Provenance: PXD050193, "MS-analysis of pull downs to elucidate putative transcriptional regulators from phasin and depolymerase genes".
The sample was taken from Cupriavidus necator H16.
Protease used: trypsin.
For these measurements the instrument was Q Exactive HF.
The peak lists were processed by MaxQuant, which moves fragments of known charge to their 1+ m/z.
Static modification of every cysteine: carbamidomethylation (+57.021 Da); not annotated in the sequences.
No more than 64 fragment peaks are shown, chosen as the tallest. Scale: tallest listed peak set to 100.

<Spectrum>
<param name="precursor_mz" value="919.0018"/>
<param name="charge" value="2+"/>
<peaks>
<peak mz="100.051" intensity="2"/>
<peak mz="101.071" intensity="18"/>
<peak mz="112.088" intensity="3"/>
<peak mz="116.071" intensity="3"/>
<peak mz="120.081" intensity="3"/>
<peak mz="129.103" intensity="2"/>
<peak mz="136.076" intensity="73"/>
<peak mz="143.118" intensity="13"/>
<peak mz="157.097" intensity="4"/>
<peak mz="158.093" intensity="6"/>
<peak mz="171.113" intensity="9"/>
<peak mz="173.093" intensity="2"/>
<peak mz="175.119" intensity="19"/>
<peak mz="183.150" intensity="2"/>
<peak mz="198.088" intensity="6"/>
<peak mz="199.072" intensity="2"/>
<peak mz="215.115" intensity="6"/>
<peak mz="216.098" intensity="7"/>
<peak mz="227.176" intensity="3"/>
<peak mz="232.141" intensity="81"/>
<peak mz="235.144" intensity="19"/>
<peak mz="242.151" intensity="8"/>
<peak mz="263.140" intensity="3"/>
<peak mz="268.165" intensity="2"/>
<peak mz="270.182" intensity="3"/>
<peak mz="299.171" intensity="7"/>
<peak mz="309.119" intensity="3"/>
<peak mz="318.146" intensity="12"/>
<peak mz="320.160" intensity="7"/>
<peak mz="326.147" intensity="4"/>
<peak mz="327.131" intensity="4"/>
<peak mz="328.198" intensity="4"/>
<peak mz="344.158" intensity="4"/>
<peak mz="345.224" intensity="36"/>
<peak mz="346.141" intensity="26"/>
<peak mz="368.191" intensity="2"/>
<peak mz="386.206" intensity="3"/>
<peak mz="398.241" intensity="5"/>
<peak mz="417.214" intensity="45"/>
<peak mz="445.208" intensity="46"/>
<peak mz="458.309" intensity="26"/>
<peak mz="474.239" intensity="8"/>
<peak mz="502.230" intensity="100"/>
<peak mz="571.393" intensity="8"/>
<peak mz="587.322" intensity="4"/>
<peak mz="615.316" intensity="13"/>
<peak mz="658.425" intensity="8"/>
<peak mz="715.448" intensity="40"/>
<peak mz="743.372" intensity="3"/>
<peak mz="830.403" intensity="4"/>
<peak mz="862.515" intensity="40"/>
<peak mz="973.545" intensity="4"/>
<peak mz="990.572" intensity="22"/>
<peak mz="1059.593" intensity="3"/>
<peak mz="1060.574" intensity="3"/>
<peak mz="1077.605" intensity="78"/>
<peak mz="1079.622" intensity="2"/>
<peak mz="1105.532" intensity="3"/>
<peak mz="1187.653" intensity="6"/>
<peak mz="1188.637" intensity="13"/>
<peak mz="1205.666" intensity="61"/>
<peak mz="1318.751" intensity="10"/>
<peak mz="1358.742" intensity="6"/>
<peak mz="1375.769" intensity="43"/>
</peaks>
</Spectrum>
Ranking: {"QAYVGLQSQFGSLLLGR": "99%"}
Modified residues: none | Calculated mass: 1835.9894 Da | Error: -0.2 ppm | Matched intensity: 91% | Source protein: Porin (H16_A3402, Q0K6A1) | Protein positions: 122-138 | Order not fixed by the main ion series: Q1-V4
Fragment matches: [(175.12, "y(1)"), (232.14, "y(2)"), (345.22, "y(3)"), (458.31, "y(4)"), (571.39, "y(5)"), (658.43, "y(6)"), (715.45, "y(7)"), (862.52, "y(8)"), (990.57, "y(9)"), (1077.61, "y(10)"), (1205.67, "y(11)"), (1318.75, "y(12)"), (1375.77, "y(13)"), (158.09, "y(1)-NH3"), (215.12, "y(2)-NH3"), (328.20, "y(3)-NH3"), (973.55, "y(9)-NH3"), (1059.59, "y(10)-H2O"), (1060.57, "y(10)-NH3"), (1187.65, "y(11)-H2O"), (1188.64, "y(11)-NH3"), (1358.74, "y(13)-NH3"), (346.14, "b(3)-NH3"), (445.21, "b(4)-NH3"), (502.23, "b(5)-NH3"), (615.32, "b(6)-NH3"), (743.37, "b(7)-NH3"), (830.40, "b(8)-NH3"), (1105.53, "b(10)-NH3"), (101.07, "a(1)"), (129.10, "VG-CO internal"), (143.12, "GL-CO internal"), (157.10, "VG internal"), (171.11, "GL internal"), (198.09, "QS-H2O internal"), (216.10, "QS internal"), (227.18, "LL internal"), (235.14, "YV-CO internal"), (242.15, "LQ internal"), (263.14, "YV internal"), (270.18, "VGL internal"), (299.17, "GLQ internal"), (320.16, "YVG internal"), (326.15, "QSQ-H2O internal"), (344.16, "QSQ internal"), (386.21, "GLQS internal"), (398.24, "VGLQ internal"), (112.09, "imm R-NH3"), (120.08, "imm F"), (136.08, "imm Y")]